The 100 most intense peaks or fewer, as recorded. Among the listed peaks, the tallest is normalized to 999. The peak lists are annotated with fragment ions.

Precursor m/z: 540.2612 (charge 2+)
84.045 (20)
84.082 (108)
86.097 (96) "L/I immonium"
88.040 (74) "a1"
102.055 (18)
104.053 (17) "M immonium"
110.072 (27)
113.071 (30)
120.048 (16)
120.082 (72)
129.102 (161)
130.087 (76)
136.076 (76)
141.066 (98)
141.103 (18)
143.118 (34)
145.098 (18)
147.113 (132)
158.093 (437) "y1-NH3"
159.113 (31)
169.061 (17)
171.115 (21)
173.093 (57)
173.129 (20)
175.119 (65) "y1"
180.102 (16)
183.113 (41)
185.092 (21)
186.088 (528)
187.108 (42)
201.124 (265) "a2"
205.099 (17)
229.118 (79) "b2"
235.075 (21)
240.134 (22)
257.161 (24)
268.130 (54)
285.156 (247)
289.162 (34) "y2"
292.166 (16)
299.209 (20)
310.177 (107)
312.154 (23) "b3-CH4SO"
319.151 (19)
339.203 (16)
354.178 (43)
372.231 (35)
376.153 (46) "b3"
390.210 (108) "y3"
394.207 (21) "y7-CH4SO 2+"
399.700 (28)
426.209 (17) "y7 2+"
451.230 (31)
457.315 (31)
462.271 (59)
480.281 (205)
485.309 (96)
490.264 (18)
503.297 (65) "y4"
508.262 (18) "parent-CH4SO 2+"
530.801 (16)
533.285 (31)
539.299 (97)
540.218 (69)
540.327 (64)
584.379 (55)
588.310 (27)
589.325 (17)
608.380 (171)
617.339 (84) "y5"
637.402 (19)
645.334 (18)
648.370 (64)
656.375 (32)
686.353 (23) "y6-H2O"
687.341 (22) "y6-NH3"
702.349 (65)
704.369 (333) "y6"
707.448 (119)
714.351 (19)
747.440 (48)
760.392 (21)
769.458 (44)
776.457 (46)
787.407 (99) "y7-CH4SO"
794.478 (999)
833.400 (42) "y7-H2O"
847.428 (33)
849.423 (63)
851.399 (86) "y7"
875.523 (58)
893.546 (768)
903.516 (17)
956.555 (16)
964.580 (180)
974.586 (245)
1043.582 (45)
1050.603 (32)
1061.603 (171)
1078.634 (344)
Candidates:
1. DLM(+15.99)SNITNR [confident, 99%]
Formula: C42H74N14O17S; Monoisotopic mass: 1078.5077 Da; Precursor error: +0.1 ppm; Organism: Homo sapiens
Likely interfering peptide: NAVSVKGIYK [z=2] - y1 147.113, b2 186.088, b3 285.156, y2 310.177, y4 480.281, y5 608.380, b7 656.375, y6 707.448, b8 769.458, y7 794.478, y8 893.546, y9 964.580

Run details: organism=Homo sapiens. The sample: extract: MHC class I immunoprecipitated peptides. A protease was not used on the sample before the peptides were measured. Instrument: orbitrap.